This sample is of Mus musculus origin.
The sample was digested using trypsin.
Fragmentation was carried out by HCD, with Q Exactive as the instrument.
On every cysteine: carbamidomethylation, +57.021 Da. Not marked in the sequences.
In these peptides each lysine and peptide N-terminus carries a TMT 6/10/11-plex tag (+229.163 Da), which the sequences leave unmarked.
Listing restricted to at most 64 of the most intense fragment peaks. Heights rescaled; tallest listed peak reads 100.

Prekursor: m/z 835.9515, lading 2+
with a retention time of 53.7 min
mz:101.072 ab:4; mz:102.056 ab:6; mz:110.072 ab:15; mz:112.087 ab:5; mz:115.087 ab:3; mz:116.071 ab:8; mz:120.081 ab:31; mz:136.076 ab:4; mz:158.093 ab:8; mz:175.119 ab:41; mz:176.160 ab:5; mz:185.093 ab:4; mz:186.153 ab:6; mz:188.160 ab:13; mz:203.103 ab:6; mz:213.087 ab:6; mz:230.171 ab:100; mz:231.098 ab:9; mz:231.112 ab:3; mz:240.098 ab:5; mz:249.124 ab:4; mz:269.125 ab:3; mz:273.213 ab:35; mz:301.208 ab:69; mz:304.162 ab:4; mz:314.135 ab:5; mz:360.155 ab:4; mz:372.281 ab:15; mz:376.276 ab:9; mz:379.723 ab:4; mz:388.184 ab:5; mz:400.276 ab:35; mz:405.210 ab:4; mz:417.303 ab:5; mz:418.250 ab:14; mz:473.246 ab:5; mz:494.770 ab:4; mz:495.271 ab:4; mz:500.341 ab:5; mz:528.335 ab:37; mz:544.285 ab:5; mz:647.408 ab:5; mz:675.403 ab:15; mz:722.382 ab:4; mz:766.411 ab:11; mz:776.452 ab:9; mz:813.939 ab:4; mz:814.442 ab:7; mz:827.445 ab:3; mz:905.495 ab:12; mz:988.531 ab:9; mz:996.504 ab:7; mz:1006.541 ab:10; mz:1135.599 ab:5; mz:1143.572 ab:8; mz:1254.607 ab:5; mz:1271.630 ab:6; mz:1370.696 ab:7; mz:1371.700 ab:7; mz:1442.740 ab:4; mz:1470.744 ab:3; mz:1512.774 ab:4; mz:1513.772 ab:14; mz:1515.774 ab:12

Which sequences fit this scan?
1. AVQFTETFLTER (99%)

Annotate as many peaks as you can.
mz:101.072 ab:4 immonium Q; mz:102.056 ab:6 immonium E; mz:110.072 ab:15 ?; mz:112.087 ab:5 immonium R-NH3; mz:115.087 ab:3 ?; mz:116.071 ab:8 ?; mz:120.081 ab:31 immonium F; mz:136.076 ab:4 ?; mz:158.093 ab:8 y1-NH3; mz:175.119 ab:41 y1; mz:176.160 ab:5 ?; mz:185.093 ab:4 ?; mz:186.153 ab:6 ?; mz:188.160 ab:13 ?; mz:203.103 ab:6 int(TE-CO); mz:213.087 ab:6 int(TE-H2O); mz:230.171 ab:100 cleaved tag; mz:231.098 ab:9 int(TE); mz:231.112 ab:3 int(FT-H2O); mz:240.098 ab:5 ?; mz:249.124 ab:4 int(FT); mz:269.125 ab:3 ?; mz:273.213 ab:35 a1; mz:301.208 ab:69 b1; mz:304.162 ab:4 y2; mz:314.135 ab:5 ?; mz:360.155 ab:4 ?; mz:372.281 ab:15 a2; mz:376.276 ab:9 ?; mz:379.723 ab:4 ?; mz:388.184 ab:5 y3-NH3; mz:400.276 ab:35 b2; mz:405.210 ab:4 y3; mz:417.303 ab:5 ?; mz:418.250 ab:14 ?; mz:473.246 ab:5 ?; mz:494.770 ab:4 ?; mz:495.271 ab:4 ?; mz:500.341 ab:5 a3; mz:528.335 ab:37 b3; mz:544.285 ab:5 ?; mz:647.408 ab:5 a4; mz:675.403 ab:15 b4; mz:722.382 ab:4 ?; mz:766.411 ab:11 y6; mz:776.452 ab:9 b5; mz:813.939 ab:4 ?; mz:814.442 ab:7 ?; mz:827.445 ab:3 prec-NH3^2; mz:905.495 ab:12 b6; mz:988.531 ab:9 b7-H2O; mz:996.504 ab:7 y8; mz:1006.541 ab:10 b7; mz:1135.599 ab:5 b8-H2O; mz:1143.572 ab:8 y9; mz:1254.607 ab:5 y10-NH3; mz:1271.630 ab:6 y10; mz:1370.696 ab:7 y11; mz:1371.700 ab:7 y11 isotope; mz:1442.740 ab:4 ?; mz:1470.744 ab:3 ?; mz:1512.774 ab:4 ?; mz:1513.772 ab:14 ?; mz:1515.774 ab:12 ?

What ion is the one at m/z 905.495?
It is b6 at m/z 905.495: the first 6 residues (AVQFTE), charge 1+.

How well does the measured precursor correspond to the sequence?
Since the calculated m/z is 835.9512, the error works out to +0.4 ppm.